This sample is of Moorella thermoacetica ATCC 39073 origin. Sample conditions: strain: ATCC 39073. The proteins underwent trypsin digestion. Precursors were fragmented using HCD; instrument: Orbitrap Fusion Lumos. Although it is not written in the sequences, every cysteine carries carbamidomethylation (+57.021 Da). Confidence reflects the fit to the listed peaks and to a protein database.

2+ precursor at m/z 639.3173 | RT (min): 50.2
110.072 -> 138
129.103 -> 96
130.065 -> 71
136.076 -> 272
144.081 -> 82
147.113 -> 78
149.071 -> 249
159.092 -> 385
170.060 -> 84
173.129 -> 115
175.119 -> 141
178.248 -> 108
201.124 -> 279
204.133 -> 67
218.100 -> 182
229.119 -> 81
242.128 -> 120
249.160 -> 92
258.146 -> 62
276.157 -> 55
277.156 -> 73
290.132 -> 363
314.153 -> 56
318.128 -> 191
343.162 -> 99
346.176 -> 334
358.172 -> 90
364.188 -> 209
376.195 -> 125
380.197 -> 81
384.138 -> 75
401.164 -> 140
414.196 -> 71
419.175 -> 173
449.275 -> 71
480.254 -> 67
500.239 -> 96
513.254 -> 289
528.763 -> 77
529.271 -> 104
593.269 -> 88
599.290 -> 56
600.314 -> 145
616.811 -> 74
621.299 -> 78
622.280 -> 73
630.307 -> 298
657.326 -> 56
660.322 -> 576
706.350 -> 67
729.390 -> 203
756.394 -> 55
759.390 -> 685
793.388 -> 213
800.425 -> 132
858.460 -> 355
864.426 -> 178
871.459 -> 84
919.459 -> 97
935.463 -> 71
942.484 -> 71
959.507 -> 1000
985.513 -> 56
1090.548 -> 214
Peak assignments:
y1 175.119
y3 376.195
y4 513.254
y5 660.322
y6 759.390
y6++ 380.197
y7 858.460
y8 959.507
y8++ 480.254
y9 1090.548
b2 318.128
b3 419.175
y8-NH3 942.484
b3-H2O 401.164
b4-H2O 500.239
a2 290.132
precursor-NH3++ 630.307
internal TV-CO 173.129
internal TV 201.124
immonium H 110.072
immonium W 159.092
Match: WMTVVFHNSR selected as M+1 [strong, 90%]
Mods: none; Chemical formula: C58H85N17O14S; Explained intensity: 55%; Cleavages seen: 8 of 9; Neutral mass: 1276.620 Da (M+1 peak)
Probably mixed in: DLNAASIEAAM[Oxidation]R [z=2] - b2 229.119, b3 343.162, b4 414.196, y5 593.269, y7 793.388, y8 864.426, y9 935.463